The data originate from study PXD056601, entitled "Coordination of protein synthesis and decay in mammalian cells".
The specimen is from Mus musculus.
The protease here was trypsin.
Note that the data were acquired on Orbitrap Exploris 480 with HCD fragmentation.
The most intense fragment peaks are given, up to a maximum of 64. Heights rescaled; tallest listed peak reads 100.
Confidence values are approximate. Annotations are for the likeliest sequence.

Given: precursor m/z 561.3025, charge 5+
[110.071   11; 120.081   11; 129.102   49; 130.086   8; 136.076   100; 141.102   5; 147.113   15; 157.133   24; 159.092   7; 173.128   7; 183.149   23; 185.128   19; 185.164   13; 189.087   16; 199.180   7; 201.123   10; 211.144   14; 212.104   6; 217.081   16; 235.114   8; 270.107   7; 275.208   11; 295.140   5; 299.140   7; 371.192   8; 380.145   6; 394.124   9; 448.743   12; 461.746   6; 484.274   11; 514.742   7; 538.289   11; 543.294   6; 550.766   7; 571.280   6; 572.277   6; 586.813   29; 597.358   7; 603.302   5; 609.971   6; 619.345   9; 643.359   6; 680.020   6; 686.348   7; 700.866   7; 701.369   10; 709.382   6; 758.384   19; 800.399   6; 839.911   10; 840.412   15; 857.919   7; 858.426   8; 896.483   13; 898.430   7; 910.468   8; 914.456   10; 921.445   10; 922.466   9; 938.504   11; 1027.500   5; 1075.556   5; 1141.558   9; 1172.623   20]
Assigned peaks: 147.113 = y1 +K, 1027.500 = y9, 800.399 = y14(2+), 857.919 = y15(2+) +D, 572.277 = y15(3+), 914.456 = y16(2+) +L, 609.971 = y16(3+), 680.020 = y18(3+) +PL, 484.274 = b4, 597.358 = b5 +L, 129.102 = y1-H2O, 130.086 = y1-NH3, 201.123 = y2-NH3, 1172.623 = b21-NH3(2+), 199.180 = a2, 110.071 = immonium H, 858.426 = y15(2+) isotope
Rank 1: ILQELPAPLLDDNSKKELEDVHSAK (90%)
Precursor mass error: -1.8 ppm | Matched intensity: 25% | Backbone bonds with an ion: 8 of 24 | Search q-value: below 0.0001 | From protein: Elongator complex protein 4 (Elp4, Q9ER73) | Position in protein: 124-148 | Protein's organism: Mus musculus | Residues whose order the peaks leave open: I1-E4, P6-A7, P8-L9, D12-K16, E17-A24